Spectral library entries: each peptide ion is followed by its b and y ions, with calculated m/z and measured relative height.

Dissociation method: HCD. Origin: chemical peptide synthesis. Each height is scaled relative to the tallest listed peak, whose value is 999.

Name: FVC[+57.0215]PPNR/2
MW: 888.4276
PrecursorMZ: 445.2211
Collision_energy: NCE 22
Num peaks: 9
242.137 30 y(4)^2
247.144 280 b(2)
322.153 719 y(5)^2
371.687 50 y(6)^2
386.215 70 y(3)
407.175 290 b(3)
483.267 849 y(4)
643.298 999 y(5)
742.366 50 y(6)

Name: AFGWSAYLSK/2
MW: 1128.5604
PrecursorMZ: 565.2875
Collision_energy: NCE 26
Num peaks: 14
147.113 30 y(1)
219.113 310 b(2)
234.145 70 y(2)
276.134 90 b(3)
347.229 40 y(3)
427.724 30 y(7)^2
462.214 30 b(4)
510.292 40 y(4)
529.769 100 y(9)^2
581.329 70 y(5)
668.361 390 y(6)
854.441 140 y(7)
911.462 999 y(8)
1058.531 30 y(9)

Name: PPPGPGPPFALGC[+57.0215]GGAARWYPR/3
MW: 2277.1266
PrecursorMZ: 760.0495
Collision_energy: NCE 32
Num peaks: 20
175.119 39 y(1)
195.113 98 b(2)
272.172 39 y(2)
349.187 59 b(4)
435.235 20 y(3)
503.261 20 b(6)
621.314 39 y(4)
625.796 59 y(11)^2
682.338 59 y(12)^2
717.857 78 y(13)^2
791.391 59 y(14)^2
839.917 274 y(15)^2
888.444 314 y(16)^2
915.472 20 b(10)
916.954 216 y(17)^2
965.481 274 y(18)^2
993.991 314 y(19)^2
1033.533 20 y(9)
1042.518 999 y(20)^2
1091.044 98 y(21)^2

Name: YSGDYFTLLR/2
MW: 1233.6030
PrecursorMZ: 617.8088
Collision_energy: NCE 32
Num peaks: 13
175.119 150 y(1)
251.103 360 b(2)
288.203 70 y(2)
308.124 20 b(3)
401.287 110 y(3)
423.151 150 b(4)
502.335 320 y(4)
586.214 20 b(5)
649.403 509 y(5)
812.466 480 y(6)
927.493 170 y(7)
984.515 999 y(8)
1071.547 739 y(9)

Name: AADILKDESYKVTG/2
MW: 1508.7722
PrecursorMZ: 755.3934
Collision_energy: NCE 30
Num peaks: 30
143.081 170 b(2)
177.087 200 y(2)
258.108 919 b(3)
276.155 110 y(3)
371.193 609 b(4)
404.250 210 y(4)
484.277 250 b(5)
513.759 20 y(9)^2
567.314 50 y(5)
570.301 60 y(10)^2
612.372 20 b(6)
617.819 110 b(11)^2
626.843 80 y(11)^2
654.346 80 y(6)
667.354 999 b(12)^2
684.356 90 y(12)^2
717.877 280 b(13)^2
719.875 30 y(13)^2
727.398 150 b(7)
783.388 60 y(7)
856.441 140 b(8)
898.415 150 y(8)
943.473 210 b(9)
1026.510 260 y(9)
1106.536 410 b(10)
1139.594 180 y(10)
1234.631 200 b(11)
1252.678 20 y(11)
1333.700 40 b(12)
1367.705 20 y(12)

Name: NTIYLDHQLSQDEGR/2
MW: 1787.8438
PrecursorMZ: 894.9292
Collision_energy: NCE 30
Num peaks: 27
175.119 91 y(1)
216.098 575 b(2)
232.140 242 y(2)
329.182 575 b(3)
361.183 575 y(3)
476.210 121 y(4)
492.245 333 b(4)
535.255 333 y(9)^2
592.768 121 y(10)^2
604.269 121 y(5)
649.310 242 y(11)^2
691.301 545 y(6)
720.356 91 b(6)
730.842 939 y(12)^2
787.384 605 y(13)^2
804.385 484 y(7)
837.908 242 y(14)^2
857.415 212 b(7)
932.443 515 y(8)
985.474 242 b(8)
1069.502 999 y(9)
1098.558 182 b(9)
1184.529 878 y(10)
1297.613 575 y(11)
1428.675 151 b(12)
1460.676 726 y(12)
1573.760 91 y(13)

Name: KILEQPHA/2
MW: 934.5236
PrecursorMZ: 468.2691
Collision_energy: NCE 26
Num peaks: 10
227.114 60 y(2)
242.186 120 b(2)
324.167 410 y(3)
355.270 50 b(3)
423.745 190 b(7)^2
452.225 70 y(4)
581.268 170 y(5)
612.372 60 b(5)
694.352 999 y(6)
807.436 500 y(7)

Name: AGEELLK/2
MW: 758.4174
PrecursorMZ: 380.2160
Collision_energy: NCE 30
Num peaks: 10
129.066 400 b(2)
147.113 350 y(1)
258.108 60 b(3)
260.197 420 y(2)
373.281 200 y(3)
387.151 40 b(4)
500.235 20 b(5)
502.324 270 y(4)
631.366 310 y(5)
688.388 999 y(6)